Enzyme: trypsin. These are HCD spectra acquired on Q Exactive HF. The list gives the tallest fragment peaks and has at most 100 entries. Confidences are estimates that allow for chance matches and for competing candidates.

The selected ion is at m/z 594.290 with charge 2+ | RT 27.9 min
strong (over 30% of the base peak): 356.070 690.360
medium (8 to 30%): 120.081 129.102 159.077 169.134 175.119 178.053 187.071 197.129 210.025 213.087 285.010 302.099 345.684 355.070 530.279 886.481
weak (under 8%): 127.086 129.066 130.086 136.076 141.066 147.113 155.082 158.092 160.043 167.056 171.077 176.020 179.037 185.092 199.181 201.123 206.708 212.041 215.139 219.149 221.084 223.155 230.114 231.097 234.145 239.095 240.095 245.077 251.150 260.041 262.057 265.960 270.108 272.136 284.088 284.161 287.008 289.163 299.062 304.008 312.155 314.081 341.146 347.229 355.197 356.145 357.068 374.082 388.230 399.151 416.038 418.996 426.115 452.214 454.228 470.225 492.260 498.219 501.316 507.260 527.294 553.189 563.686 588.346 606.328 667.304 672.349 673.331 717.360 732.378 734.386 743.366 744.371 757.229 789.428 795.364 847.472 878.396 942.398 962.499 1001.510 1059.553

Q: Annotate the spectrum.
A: 158.092 y1-17, 159.077 a2, 175.119 y1, 187.071 b2, 284.088 b3-18, 302.099 b3, 312.155 int DPV, 345.684 y6^2+, 399.151 b4, 470.225 a5, 492.260 y4, 498.219 b5, 672.349 y6-18, 673.331 y6-17, 690.360 y6, 789.428 y7, 886.481 y8, 1001.510 y9

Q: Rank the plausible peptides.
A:
  GEDPVPTCLTR (confidence 99%)